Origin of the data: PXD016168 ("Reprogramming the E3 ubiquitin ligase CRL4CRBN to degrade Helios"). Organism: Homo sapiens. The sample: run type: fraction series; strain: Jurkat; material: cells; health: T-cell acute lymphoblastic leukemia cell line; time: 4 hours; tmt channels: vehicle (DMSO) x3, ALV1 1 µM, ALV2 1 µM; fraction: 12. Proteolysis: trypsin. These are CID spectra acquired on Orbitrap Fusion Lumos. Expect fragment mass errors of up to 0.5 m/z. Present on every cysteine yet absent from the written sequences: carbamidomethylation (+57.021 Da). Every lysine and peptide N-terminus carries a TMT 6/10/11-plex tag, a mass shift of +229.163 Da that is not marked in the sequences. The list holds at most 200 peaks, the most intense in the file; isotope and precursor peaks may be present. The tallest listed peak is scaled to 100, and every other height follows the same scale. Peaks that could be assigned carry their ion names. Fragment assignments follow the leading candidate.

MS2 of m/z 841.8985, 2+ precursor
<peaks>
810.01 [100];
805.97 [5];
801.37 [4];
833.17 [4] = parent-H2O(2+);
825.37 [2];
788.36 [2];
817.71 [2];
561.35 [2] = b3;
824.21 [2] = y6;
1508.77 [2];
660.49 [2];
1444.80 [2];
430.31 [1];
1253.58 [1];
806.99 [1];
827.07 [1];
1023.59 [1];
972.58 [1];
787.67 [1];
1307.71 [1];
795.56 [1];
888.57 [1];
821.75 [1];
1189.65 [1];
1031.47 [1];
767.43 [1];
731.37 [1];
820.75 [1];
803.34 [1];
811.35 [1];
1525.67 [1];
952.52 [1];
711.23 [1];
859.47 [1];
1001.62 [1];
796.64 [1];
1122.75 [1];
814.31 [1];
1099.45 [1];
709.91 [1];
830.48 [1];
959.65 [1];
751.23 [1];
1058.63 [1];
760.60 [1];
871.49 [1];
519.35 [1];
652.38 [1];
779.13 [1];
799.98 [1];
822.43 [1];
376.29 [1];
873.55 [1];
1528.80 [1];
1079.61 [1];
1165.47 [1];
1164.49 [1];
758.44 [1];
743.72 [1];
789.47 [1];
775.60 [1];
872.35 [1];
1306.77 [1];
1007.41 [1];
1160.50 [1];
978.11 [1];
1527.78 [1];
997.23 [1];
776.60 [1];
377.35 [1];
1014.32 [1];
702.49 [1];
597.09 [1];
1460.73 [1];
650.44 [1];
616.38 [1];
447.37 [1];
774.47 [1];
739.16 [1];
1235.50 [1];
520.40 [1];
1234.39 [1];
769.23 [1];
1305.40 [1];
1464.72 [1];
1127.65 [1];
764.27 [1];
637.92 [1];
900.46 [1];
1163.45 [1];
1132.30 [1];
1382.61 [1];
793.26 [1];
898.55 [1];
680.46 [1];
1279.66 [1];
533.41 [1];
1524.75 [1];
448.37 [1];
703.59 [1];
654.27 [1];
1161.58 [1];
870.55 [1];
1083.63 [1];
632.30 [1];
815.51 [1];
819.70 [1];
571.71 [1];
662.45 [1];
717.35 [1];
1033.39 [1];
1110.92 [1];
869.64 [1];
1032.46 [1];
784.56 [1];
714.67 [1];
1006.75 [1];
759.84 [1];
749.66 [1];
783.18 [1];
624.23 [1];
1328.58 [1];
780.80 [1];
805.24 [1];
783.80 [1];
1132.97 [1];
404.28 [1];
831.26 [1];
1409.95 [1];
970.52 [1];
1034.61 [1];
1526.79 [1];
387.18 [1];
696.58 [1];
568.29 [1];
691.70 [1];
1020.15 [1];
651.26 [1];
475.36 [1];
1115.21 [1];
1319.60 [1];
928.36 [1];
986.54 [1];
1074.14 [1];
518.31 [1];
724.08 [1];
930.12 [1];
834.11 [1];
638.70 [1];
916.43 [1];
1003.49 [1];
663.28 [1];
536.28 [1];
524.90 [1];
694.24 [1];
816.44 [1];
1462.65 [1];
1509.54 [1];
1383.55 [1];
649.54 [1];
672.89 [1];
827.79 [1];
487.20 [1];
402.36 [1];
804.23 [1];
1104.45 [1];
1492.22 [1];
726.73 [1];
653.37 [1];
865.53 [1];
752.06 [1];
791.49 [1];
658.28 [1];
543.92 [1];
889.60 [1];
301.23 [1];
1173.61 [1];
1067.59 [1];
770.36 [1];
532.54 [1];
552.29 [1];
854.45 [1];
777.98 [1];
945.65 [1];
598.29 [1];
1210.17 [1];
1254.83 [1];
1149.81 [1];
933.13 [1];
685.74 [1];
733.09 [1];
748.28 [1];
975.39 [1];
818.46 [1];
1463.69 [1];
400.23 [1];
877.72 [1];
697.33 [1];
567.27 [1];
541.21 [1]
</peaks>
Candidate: AEMVAQLCM(ox)NDR (fairly confident)
Elemental formula: C64[13C]4H116N19[15N]O23S3
Calculated monoisotopic mass: 1681.7789 Da
Precursor error: +2.1 ppm
Share of listed intensity explained: 4%
Cleavages seen: 2 of 11
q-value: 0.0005
Protein match: E3 ubiquitin-protein ligase UBR3 (UBR3, Q6ZT12)
Residues: 789-800
Organism: Homo sapiens
Residues whose order the peaks leave open: A1-M3, V4-Q6, L7-R12